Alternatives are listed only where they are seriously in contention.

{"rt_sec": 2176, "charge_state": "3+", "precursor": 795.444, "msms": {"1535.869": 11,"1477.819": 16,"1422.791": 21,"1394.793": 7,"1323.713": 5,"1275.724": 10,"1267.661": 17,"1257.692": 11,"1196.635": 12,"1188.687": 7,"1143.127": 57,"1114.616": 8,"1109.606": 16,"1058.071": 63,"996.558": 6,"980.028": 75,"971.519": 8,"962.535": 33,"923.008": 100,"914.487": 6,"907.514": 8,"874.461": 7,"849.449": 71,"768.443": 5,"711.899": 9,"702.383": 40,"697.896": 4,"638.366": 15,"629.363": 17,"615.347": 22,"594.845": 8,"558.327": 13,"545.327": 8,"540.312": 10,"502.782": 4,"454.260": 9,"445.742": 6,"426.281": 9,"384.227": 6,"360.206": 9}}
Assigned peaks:
558.327  y6
615.347  y7
702.383  y8
849.449  y9
962.535  y10
1109.606  y11
1196.635  y12
1267.661  y13
1477.819  y15
923.008  y18++
980.028  y19++
1058.071  y20++
1114.616  y21++
1143.127  y22++
540.312  b5
907.514  b8
454.260  b8++
502.782  b9++
1188.687  b11
594.845  b11++
1275.724  b12
638.366  b12++
1422.791  b13
711.899  b13++
1535.869  b14
768.443  b14++
914.487  y18-NH3++
971.519  y19-NH3++
445.742  b8-NH3++
629.363  b12-H2O++
1394.793  a13
384.227  int(LK(+27.99)N)
Rank 1: VGLK(+27.99)NPNRPIASFIFSGPTGVGK
Match confidence: high, 90%
Modifications: formylation on K4
Explained intensity: 92%
Cleavages seen: 15 of 22
Order not shown by the fragments: P6-R8, P18-K23

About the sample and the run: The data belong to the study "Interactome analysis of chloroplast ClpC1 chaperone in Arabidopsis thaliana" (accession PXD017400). Sample source (organism): Arabidopsis thaliana. Sample details: material: rosette leaf, StrepTactin affinity eluate. The protease here was trypsin. Data were collected on Q Exactive.